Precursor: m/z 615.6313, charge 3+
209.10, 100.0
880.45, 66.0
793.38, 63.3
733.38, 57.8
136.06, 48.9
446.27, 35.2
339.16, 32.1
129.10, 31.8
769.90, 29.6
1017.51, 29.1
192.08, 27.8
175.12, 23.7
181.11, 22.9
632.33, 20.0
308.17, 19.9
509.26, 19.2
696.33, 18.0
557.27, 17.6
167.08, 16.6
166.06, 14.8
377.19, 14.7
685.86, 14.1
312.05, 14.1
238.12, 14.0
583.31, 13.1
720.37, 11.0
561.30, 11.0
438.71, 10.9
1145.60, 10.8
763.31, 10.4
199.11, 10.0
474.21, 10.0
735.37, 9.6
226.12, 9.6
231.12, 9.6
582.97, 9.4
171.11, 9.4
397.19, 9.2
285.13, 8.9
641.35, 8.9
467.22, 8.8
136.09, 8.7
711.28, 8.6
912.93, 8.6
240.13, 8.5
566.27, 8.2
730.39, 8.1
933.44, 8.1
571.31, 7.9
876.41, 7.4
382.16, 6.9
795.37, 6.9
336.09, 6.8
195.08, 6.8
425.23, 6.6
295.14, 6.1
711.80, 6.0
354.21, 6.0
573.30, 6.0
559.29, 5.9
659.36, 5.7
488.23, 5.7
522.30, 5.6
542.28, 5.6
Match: AHVS(+79.97)PQKHFTADSALR, 0.99
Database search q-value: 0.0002
Measured neutral mass: 1843.872 Da
Residues the ladder does not order: A1-H2, P5-Q6, S13-L15
Annotation:
175.12	y1
181.11	a2
209.10	b2
226.12	internal-PQ
285.13	internal-HF
308.17	b3
354.21	internal-PQK
377.19	b4-H3PO4
446.27	y4
509.26	y9^2
561.30	y5
573.30	y10^2
582.97	precursor-H3PO4^3
583.31	precursor-H3PO4^3 iso1
632.33	y6
685.86	y12^2
720.37	y13-H3PO4^2
730.39	b7-H3PO4
733.38	y7
769.90	y14-H3PO4^2
880.45	y8
1017.51	y9
1145.60	y10

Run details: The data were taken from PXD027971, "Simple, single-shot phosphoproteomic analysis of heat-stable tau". The study's record names Macaca mulatta and Rattus norvegicus. Experimental condition: material: dorsolateral prefrontal cortex; time: 25.3 years of age; age group: aged; extract: heat-stable fraction, TiO2 phosphopeptide enrichment. The protease here was trypsin. Mass spectrometer used: Q Exactive.